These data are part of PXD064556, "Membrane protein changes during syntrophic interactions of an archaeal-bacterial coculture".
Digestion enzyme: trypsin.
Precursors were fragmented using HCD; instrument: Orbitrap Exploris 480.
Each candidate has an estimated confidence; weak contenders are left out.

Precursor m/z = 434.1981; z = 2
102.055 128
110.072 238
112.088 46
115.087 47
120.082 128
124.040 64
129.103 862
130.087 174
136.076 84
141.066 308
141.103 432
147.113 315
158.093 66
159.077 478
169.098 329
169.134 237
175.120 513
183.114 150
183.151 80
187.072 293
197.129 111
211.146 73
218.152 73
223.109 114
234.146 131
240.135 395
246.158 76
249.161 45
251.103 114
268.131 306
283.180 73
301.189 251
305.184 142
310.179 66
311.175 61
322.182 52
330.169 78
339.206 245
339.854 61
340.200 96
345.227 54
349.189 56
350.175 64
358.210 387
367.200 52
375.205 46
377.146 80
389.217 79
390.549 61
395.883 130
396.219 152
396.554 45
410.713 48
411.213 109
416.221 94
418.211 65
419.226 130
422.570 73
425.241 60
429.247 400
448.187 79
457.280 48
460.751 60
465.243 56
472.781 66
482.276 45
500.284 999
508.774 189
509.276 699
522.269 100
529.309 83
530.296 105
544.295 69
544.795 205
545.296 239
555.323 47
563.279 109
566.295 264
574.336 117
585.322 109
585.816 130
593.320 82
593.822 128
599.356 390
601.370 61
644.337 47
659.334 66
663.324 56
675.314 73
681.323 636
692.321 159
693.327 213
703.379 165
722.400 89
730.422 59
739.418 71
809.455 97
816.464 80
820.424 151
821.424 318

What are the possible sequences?
* GEDFNASK (secure, 99%)

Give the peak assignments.
129.103 (y1-H2O), 681.323 (y6), 159.077 (a2), 147.113 (y1), 187.072 (b2), 566.295 (y5), 130.087 (y1-NH3), 305.184 (y3), 234.146 (y2), 419.226 (y4), 102.055 (imm. E), 120.082 (imm. F)
Likely interfering peptide: LQDKIEGKVDR (3+, m/z 434.25): 175.120 (y1), 389.217 (y3), 574.336 (y5), 703.379 (y6), 816.464 (y7)